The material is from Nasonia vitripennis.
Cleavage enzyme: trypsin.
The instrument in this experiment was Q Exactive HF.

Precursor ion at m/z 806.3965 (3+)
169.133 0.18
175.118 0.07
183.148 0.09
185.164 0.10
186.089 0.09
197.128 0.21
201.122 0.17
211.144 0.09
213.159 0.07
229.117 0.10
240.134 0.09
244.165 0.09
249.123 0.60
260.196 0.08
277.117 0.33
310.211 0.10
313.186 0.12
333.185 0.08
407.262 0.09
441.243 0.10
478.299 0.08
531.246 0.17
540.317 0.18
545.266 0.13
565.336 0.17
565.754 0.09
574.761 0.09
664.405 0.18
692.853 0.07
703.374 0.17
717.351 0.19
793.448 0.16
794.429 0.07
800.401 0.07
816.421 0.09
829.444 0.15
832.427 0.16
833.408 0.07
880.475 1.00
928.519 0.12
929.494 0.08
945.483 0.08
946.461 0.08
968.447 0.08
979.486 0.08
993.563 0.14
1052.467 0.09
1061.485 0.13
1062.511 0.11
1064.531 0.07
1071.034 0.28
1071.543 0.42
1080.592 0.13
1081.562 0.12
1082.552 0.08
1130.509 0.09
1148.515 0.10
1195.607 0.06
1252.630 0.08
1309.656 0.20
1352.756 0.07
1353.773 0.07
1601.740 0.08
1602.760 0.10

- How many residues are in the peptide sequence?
  It contains 22 residues.

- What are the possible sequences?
  FEPSKQVYEGGDSISEVSAFIK
Confidence: 90%
Not ruled out: nothing close

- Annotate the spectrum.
  y8 880.475 | a2 249.123 | y20(2+)+i 1071.543 | b2 277.117 | y20(2+) 1071.034 | y13 1309.656 | b6 717.351 | y6 664.405 | y5 565.336 | int SI 201.122 | int PSKQVY 703.374 | y7 793.448 | y9 993.563 | y10 1080.592 | int PSK 313.186 | y20-17(2+) 1062.511 | b10-17 1148.515 | int EV 229.117 | int PSKQ 441.243 | b7 816.421 | b10-17(2+) 574.761 | y3 407.262 | y4 478.299 | y2 260.196 | y15 1601.740 | y12 1252.630 | b8 979.486 | precursor-18(3+) 800.401 | y11 1195.607

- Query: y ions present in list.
  y2, y3, y4, y5, y6, y7, y8, y9, y10, y11, y12, y13, y15 and y20.

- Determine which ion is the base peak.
  The identity of the m/z 880.475 peak is y8: the last 8 residues (SEVSAFIK), charge 1+.